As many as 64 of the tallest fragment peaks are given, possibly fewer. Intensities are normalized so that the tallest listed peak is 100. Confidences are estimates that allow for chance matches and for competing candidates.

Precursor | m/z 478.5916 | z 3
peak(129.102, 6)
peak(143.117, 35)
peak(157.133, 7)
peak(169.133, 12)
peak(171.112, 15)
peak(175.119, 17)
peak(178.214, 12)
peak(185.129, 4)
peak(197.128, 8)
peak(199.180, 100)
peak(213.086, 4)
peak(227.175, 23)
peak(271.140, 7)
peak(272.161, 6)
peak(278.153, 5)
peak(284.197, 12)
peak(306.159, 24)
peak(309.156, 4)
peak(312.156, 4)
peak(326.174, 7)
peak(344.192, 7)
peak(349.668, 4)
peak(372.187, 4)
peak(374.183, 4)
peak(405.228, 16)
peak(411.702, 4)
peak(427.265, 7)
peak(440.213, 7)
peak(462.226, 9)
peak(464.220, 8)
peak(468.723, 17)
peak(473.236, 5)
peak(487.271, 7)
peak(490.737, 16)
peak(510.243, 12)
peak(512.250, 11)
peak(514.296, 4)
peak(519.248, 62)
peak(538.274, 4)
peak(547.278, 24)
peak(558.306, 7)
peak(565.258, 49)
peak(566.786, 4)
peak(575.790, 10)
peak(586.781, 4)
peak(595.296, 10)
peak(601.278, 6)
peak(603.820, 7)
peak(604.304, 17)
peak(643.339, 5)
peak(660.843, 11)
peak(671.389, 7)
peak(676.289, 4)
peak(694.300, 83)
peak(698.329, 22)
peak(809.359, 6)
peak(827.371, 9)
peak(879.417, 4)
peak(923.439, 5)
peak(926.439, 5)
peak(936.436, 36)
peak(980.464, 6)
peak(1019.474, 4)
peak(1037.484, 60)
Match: LLGITK(+114.04)EC(+57.02)VMR
Probability: 99%
Modifications: a diglycine remnant of ubiquitin on K6 and carbamidomethylation on C8
Bonds covered: 10 of 10
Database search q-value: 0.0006
Precursor neutral mass: 1432.753 Da
Order not fixed by the main ion series: none
Fragment ions: 143.117 internal LG-CO | 171.112 internal LG | 175.119 y1 | 199.180 a2 | 227.175 b2 | 272.161 internal GIT | 284.197 b3 | 306.159 y2 | 344.192 internal TK(+114.04) | 372.187 internal K(+114.04)E | 405.228 y3 | 468.723 y6²⁺ | 473.236 internal TK(+114.04)E | 510.243 y7-H2O²⁺ | 514.296 internal GITK(+114.04) | 519.248 y7²⁺ | 565.258 y4 | 566.786 y8-H2O²⁺ | 575.790 y8²⁺ | 595.296 y9-H2O²⁺ | 604.304 y9²⁺ | 660.843 y10²⁺ | 676.289 y5-H2O | 694.300 y5 | 936.436 y6 | 1019.474 y7-H2O | 1037.484 y7

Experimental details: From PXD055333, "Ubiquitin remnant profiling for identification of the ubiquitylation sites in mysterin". The specimen is from Homo sapiens. Conditions of this sample: strain: HEK293T; material: cells; extract: K-ε-GG ubiquitin remnant peptide enrichment. The digestion used trypsin. Spectra from Orbitrap Fusion Lumos, fragmentation method HCD.